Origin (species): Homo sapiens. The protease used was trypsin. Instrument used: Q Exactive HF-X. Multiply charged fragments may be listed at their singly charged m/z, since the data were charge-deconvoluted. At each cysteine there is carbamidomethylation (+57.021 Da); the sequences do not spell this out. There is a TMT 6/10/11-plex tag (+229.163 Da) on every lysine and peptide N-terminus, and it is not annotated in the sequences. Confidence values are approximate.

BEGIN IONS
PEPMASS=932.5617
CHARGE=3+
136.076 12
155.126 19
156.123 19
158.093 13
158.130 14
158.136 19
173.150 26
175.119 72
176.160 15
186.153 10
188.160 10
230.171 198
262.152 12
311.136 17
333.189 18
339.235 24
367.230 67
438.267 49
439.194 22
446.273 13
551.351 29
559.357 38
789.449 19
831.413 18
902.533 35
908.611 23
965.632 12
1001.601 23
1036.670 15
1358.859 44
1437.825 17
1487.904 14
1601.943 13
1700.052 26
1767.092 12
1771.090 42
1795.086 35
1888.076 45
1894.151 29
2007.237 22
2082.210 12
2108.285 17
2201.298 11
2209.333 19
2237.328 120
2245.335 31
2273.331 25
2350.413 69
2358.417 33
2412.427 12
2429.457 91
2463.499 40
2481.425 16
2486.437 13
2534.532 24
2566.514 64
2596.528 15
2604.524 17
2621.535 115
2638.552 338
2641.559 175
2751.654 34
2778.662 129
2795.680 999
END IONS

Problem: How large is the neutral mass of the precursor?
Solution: Take the m/z, subtract 1.00728, multiply what remains by 3, and you get 2794.663 Da.

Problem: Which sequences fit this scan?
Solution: {"HALKGAGTNEKVLTEIIASR": "99%"}

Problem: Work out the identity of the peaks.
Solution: 175.119 y1, 262.152 y2, 333.189 y3, 446.273 y4, 559.357 y5, 789.449 y7, 902.533 y8, 1001.601 y9, 1358.859 y10, 1487.904 y11, 1601.943 y12, 1888.076 y16, 2245.335 y17, 2358.417 y18, 2429.457 y19, 367.230 b1, 438.267 b2, 551.351 b3, 908.611 b4, 965.632 b5, 1036.670 b6, 1437.825 b10, 1795.086 b11, 1894.151 b12, 2007.237 b13, 2108.285 b14, 2237.328 b15, 2350.413 b16, 2463.499 b17, 2534.532 b18, 158.093 y1-NH3, 2412.427 y19-NH3, 2604.524 b19-NH3, 339.235 a1, 1767.092 a11, 2209.333 a15, 2795.680 prec, 230.171 whole tag

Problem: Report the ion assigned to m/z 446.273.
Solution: m/z 446.273 corresponds to y4, i.e. the last 4 residues (IASR), charge 1+.

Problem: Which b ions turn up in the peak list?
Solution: b1, b2, b3, b4, b5, b6, b10, b11, b12, b13, b14, b15, b16, b17 and b18.

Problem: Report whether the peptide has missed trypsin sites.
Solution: n = 2; after K4 and K11.

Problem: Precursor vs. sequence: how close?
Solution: -0.2 ppm, based on a calculated m/z of 932.5619.